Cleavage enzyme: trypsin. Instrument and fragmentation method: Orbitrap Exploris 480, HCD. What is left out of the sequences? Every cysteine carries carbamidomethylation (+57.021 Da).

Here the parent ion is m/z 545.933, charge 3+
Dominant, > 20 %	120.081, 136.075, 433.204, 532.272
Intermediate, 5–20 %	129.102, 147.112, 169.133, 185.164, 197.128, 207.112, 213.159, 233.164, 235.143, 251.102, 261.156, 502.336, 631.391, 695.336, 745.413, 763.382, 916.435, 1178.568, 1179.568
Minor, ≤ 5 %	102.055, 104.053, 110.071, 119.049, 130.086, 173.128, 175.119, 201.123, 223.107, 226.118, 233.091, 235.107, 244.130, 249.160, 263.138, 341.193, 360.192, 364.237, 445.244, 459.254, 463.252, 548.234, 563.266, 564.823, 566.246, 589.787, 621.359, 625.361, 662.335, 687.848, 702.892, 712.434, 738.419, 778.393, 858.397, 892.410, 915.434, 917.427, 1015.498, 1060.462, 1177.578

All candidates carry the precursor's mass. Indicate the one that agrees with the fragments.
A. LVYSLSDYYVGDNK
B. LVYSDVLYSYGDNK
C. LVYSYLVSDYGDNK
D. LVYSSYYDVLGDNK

Best fit: A

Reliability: very strong, 99%
What each peak is:
129.10 y1-H2O
130.09 y1-NH3
136.08 imm Y
147.11 y1
173.13 int. SL-CO
185.16 a2
201.12 int. SL
213.16 b2
223.11 int. YS-CO
233.09 int. YS-H2O
235.14 int. VY-CO
244.13 y2-NH3
251.10 int. YS
261.16 y2
263.14 int. VY
433.20 y4
445.24 b4-H2O
463.25 b4
532.27 y5
695.34 y6
778.39 b7
858.40 y7
1060.46 y9